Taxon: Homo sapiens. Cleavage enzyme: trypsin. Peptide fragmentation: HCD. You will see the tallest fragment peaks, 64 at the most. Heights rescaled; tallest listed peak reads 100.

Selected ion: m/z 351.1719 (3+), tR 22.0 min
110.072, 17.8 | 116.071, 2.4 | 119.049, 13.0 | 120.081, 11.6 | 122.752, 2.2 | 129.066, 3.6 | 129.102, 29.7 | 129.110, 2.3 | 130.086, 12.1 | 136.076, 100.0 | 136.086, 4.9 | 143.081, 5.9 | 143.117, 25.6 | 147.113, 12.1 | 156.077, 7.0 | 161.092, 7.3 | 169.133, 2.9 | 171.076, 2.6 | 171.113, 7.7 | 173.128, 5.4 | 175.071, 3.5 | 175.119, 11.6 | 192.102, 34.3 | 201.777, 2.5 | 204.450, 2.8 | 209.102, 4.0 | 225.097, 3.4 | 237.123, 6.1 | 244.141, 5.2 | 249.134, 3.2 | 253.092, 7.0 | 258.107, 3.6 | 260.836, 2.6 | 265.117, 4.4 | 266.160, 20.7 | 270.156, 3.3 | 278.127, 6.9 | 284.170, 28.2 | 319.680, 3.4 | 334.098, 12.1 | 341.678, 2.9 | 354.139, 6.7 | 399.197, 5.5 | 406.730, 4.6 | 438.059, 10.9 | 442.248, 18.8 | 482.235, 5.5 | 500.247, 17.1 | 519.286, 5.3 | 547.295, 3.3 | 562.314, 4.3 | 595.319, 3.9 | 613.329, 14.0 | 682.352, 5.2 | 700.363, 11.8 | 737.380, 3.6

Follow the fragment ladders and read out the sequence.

Precursor (3+) at m/z 351.1719: neutral mass 1050.494 Da.

From a start of water plus a proton (19.018), the y ions read from the C-terminal end:
y1 147.113: +128.095 = K
y2 284.170: +137.057 = H
y3 399.197: +115.027 = possibly D
y4 500.247: +101.050 = T
y5 613.329: +113.082 = L/I
y6 700.363: +87.034 = S
From: last y ion; to: whole peptide (MH+); difference: 351.14 = an unread stretch

Result: <gap 351.14>SLT<gap 115.027>HK, incomplete where a mass is shown. Leu and Ile weigh the same, so both are written L.

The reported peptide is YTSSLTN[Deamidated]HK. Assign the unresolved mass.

351.14 = YTS (calculated 351.143)
115.027 = N[Deamidated] (calculated 115.027)
The peptide's calculated mass is 1050.498 Da.

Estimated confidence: almost certain
Marked peaks: imm(Y) at 136.08 | y1-18 at 129.10 | y2 at 284.17 | y2-18 at 266.16 | imm(H) at 110.07 | y4 at 500.25 | y5 at 613.33 | y1-17 at 130.09 | y1 at 147.11 | y6 at 700.36 | internal-N[Deamidated]H at 253.09 | internal-TN[Deamidated]H at 354.14 | a2 at 237.12 | y4-18 at 482.24 | y3 at 399.20 | y6-18 at 682.35 | b2 at 265.12 | y5-18 at 595.32 | internal-SS at 175.07 | internal-N[Deamidated]H-28 at 225.10 | y6-18^2+ at 341.68